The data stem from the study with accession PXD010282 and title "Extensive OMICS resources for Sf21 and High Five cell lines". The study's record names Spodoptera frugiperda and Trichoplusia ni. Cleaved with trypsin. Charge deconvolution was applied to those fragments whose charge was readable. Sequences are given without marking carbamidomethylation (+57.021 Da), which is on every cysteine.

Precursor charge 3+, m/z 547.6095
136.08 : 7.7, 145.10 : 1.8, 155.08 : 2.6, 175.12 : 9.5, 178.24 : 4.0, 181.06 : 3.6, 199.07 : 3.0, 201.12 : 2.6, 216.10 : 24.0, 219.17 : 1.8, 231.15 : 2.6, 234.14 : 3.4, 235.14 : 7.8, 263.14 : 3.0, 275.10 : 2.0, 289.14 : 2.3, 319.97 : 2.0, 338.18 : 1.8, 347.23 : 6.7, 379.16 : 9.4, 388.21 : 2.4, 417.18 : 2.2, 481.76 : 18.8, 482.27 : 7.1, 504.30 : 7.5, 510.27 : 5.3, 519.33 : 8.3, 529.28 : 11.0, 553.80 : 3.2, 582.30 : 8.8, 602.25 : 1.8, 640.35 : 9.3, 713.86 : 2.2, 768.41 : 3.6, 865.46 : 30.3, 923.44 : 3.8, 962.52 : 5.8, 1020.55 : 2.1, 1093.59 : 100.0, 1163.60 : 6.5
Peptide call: SQYVGSGPPQGTGLHR, 99%
Modified residues: none
Molecular formula: C70H109N23O23
Calculated mass: 1639.8067 Da
Precursor mass error: +0.0 ppm
Share of listed intensity explained: 46%
Bond coverage: 10 of 15
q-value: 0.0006
Measured neutral mass: 1639.807 Da
Termini: one end was not made by the enzyme
Order not shown by the fragments: S1-Q2, G11-H15
Labelled peaks:
imm. Y	136.08
int(GP)	155.08
y1	175.12
b2-NH3	199.07
b2	216.10
int(YV-CO)	235.14
int(YV)	263.14
b3	379.16
y9++	481.76
y10++	510.27
y11++	553.80
y12++	582.30
y6	640.35
y7	768.41
y8	865.46
y9	962.52
y12	1163.60